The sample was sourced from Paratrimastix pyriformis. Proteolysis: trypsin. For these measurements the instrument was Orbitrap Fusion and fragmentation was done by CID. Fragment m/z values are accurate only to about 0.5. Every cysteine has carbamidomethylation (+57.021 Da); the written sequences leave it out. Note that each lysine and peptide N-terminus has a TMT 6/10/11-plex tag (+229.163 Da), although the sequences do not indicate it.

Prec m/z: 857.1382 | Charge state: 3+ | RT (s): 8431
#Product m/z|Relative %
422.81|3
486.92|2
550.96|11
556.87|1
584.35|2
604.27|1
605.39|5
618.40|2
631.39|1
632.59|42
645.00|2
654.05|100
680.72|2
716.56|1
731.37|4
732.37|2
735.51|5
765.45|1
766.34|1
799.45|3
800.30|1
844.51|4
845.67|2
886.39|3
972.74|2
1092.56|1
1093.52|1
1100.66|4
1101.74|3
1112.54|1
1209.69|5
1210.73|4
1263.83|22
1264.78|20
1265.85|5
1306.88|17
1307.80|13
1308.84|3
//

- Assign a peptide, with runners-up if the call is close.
  ILQFLQQYPPPESPAAQGSLR
Estimated probability: 0.99

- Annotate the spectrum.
  886.39: y9
1112.54: y11
1209.69: y12
605.39: y12++
1306.88: y13
654.05: y13++
735.51: y14++
584.35: b3
731.37: b4
844.51: b5
972.74: b6
1100.66: b7
550.96: b7++
1263.83: b8
632.59: b8++
732.37: b4 iso1
845.67: b5 iso1
1101.74: b7 iso1
1210.73: y12 iso1
1264.78: b8 iso1
1307.80: y13 iso1

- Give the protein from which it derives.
  AP-2 complex subunit alpha-1 (PAPYR_3269, A0ABQ8USV9), residues 256 to 276.

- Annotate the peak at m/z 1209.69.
  mz=1209.69; ion=y12; description=the last 12 residues (PPESPAAQGSLR), charge 1+